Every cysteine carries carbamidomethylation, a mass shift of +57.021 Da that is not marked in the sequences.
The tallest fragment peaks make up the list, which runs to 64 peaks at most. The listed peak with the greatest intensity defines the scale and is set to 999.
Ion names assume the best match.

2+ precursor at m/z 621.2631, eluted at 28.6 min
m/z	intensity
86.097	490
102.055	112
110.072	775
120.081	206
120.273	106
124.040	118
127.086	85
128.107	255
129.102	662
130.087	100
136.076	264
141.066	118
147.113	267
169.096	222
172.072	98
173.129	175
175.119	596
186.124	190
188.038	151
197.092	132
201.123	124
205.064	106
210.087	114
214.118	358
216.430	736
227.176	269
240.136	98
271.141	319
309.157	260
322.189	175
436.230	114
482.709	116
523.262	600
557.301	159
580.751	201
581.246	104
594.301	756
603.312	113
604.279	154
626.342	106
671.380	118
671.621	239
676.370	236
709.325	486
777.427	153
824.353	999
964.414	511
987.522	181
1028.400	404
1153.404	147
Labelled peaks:
  120.08 immonium F
  175.12 y1
  186.12 a2
  197.09 b2-NH3
  214.12 b2
  271.14 b3
  322.19 y2
  436.23 y3
  523.26 y4
  594.30 y5
  709.33 y6
  824.35 y7
  964.41 y9-CH4SO
  1028.40 y9
Candidate sequences:
1) VNGM[+15.9949]DDASNFR, high, 99%
Modifications: oxidation on M4; Calculated monoisotopic mass: 1240.5143 Da; Error: -2.1 ppm; Explained intensity: 43%; Bonds covered: 9 of 10; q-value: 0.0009; Protein match: Unconventional myosin-Ia (Myo1a, O88329); Protein positions: 235-245; Observed mass: 1240.512 Da

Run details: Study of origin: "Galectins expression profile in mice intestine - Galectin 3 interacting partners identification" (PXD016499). Material from Mus musculus was analysed. Recorded for this sample: strain: C57BL/6; material: jejunum enterocytes. The sample was digested using trypsin. MS2 fragmentation method: HCD.